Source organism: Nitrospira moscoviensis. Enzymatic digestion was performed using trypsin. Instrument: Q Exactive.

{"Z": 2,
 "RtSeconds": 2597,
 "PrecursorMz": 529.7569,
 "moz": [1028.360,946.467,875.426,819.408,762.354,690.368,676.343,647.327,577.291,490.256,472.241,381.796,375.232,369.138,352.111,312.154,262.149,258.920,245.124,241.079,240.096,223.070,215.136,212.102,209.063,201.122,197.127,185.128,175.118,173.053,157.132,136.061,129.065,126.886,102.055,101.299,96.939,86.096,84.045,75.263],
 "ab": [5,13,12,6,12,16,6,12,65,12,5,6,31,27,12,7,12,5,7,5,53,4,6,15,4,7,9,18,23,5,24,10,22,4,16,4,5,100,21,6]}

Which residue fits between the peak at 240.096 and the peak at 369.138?
The two peaks differ by 129.042; this matches glutamate (E), residue mass 129.043.

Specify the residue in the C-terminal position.
R, that is, arginine.

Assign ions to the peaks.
[(84.045, "a1"), (86.096, "immonium L/I"), (102.055, "immonium E"), (175.118, "y1"), (201.122, "internal IS"), (212.102, "a2"), (223.070, "b2-NH3"), (240.096, "b2"), (245.124, "y2-NH3"), (262.149, "y2"), (352.111, "b3-NH3"), (369.138, "b3"), (375.232, "y3"), (490.256, "y4"), (577.291, "y5"), (690.368, "y6"), (819.408, "y7")]

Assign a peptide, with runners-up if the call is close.
#1 [Gln->pyro-Glu]-QQEISDISR, 0.99

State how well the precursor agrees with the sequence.
Taking 529.7593 as the calculated m/z, the error equals -4.5 ppm.

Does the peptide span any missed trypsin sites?
No missed cleavages.

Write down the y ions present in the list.
y1, y2, y3, y4, y5, y6 and y7.